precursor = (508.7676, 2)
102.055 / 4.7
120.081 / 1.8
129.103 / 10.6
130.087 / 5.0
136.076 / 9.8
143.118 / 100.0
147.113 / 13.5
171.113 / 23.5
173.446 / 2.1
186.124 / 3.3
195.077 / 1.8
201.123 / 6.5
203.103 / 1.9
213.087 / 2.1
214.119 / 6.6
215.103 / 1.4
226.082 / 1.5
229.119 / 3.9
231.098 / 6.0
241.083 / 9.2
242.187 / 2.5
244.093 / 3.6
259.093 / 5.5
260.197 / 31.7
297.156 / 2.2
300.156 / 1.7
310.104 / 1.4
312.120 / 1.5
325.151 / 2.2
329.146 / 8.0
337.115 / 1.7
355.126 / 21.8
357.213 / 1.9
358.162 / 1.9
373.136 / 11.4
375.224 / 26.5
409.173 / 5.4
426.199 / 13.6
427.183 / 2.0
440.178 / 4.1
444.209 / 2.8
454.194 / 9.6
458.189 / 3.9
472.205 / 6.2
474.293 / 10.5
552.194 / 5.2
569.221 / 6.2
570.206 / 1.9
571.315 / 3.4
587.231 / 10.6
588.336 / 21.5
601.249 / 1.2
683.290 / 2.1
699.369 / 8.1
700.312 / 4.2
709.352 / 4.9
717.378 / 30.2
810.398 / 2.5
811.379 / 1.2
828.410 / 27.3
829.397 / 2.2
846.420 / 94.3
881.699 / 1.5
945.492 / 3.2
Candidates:
* AVEENVDLK (99%)
Modifications: none | Theoretical neutral mass: 1015.5186 Da | Mass error: +2.0 ppm | Cleavages seen: 8 of 8 | Source protein: Dolichyl-diphosphooligosaccharide--protein glycosyltransferase subunit 1 (RPN1, P04843) | Measured neutral mass: 1015.521 Da | Order not shown by the fragments: none
Explained peaks: 102.055 = immonium E; 129.103 = y1-H2O; 130.087 = y1-NH3; 143.118 = a2; 147.113 = y1; 171.113 = b2; 186.124 = int. NV-CO; 201.123 = int. VE-CO; 214.119 = int. NV; 215.103 = int. VD; 226.082 = int. EN-H2O; 229.119 = int. VE; 231.098 = int. EE-CO; 241.083 = int. EE-H2O; 242.187 = y2-H2O; 244.093 = int. EN; 259.093 = int. EE; 260.197 = y2; 300.156 = b3; 329.146 = int. NVD; 355.126 = int. EEN-H2O; 357.213 = y3-H2O; 358.162 = int. VEE; 373.136 = int. EEN; 375.224 = y3; 458.189 = int. ENVD; 472.205 = int. VEEN; 474.293 = y4; 571.315 = y5-NH3; 588.336 = y5; 699.369 = y6-H2O; 717.378 = y6; 828.410 = y7-H2O; 829.397 = y7-NH3; 846.420 = y7; 945.492 = y8

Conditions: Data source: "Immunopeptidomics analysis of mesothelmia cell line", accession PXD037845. The sample comes from Homo sapiens. The analysis was done without digesting the sample with a protease. Acquisition was done on Orbitrap Fusion.